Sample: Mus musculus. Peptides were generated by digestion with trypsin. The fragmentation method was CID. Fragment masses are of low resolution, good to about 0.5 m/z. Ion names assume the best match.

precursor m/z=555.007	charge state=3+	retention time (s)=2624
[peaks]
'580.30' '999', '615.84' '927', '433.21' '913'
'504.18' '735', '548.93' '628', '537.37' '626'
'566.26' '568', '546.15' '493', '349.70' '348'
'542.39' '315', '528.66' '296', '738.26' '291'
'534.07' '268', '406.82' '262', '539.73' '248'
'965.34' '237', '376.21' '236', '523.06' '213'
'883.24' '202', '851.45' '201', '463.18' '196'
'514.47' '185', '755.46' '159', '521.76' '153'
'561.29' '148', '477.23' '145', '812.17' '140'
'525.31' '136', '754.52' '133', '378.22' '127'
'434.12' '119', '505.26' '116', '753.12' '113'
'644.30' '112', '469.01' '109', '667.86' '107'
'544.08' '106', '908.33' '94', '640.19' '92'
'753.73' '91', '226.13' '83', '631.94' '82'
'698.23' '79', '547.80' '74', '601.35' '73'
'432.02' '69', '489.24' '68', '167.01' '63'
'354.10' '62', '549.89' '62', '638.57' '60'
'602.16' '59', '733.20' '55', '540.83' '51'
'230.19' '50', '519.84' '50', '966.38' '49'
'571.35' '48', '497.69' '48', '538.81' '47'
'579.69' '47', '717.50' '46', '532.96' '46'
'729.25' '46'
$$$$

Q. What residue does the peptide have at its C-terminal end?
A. Lysine, K.

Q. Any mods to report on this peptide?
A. Yes. Modification(s): a TMT 6/10/11-plex tag on the N-terminus, carbamidomethylation on H9 and a TMT 6/10/11-plex tag on K12.

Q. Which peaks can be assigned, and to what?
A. [(376.21, "y1"), (433.21, "y2"), (504.18, "y3"), (698.23, "y4"), (349.70, "y4++"), (755.46, "y5"), (378.22, "y5++"), (812.17, "y6"), (406.82, "y6++"), (463.18, "y7++"), (561.29, "y9++"), (667.86, "y11++"), (542.39, "b3"), (851.45, "b6"), (965.34, "b8"), (580.30, "b9++"), (615.84, "b10++"), (644.30, "b11++"), (525.31, "b3-NH3"), (571.35, "b9-H2O++"), (738.26, "b5 or y5-NH3"), (908.33, "b7 or y7-NH3"), (548.93, "p-H2O+++"), (434.12, "y2 13C"), (505.26, "y3 13C"), (966.38, "b8 13C")]

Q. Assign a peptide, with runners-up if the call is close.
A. [+229.1629]-VNVPVIGGH[+57.0215]AGK[+229.1629]
Estimated probability: 0.90

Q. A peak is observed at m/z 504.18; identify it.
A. Ion: y3. m/z: 504.18. Corresponds to the last 3 residues (AGK), charge 1+.

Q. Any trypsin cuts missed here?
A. No, none.

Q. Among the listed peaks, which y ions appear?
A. y1, y2, y3, y4, y5, y6, y7, y9 and y11.